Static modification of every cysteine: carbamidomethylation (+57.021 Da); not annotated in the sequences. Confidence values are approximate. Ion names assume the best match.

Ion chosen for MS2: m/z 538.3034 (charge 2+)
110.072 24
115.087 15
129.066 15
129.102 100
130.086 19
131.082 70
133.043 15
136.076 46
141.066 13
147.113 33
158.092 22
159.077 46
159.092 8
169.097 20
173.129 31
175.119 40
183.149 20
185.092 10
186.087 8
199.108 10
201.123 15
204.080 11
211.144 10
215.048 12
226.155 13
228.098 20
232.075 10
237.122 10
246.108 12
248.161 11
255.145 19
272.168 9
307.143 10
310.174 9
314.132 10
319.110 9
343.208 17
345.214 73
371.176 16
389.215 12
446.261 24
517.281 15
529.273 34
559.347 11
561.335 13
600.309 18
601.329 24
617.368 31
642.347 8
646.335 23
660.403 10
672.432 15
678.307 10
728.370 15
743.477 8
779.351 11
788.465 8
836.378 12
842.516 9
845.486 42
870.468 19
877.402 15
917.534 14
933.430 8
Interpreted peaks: y1 +K at 147.113, y2 +T at 248.161, y3 +P at 345.214, y4 +T at 446.261, y5 +L at 559.347, y6 +L at 672.432, y7 +A at 743.477, y9 +SS at 917.534, b2 +SA at 159.077, b3 +S at 246.108, y1-H2O at 129.102, y1-NH3 at 130.086, b2-H2O at 141.066, b3-H2O at 228.098, a2 at 131.082
Putative IDs:
1. SASSALLTPTK (99%)
Modified residues: none
Calculated mass: 1074.5921 Da
Precursor mass error: +0.1 ppm
Share of listed intensity explained: 37%
Backbone bonds with an ion: 9 of 10
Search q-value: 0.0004

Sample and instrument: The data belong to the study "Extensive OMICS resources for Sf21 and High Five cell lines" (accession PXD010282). Species listed for the study: Spodoptera frugiperda and Trichoplusia ni. Sample details: strain: Sf21; material: cells; extract: tryptic peptides, high pH reversed-phase prefractionated; method: MaxQuant Andromeda peak list, HCD FTMS. Enzymatic digestion was performed using trypsin. The software merged each recognised isotope cluster into one peak at charge 1.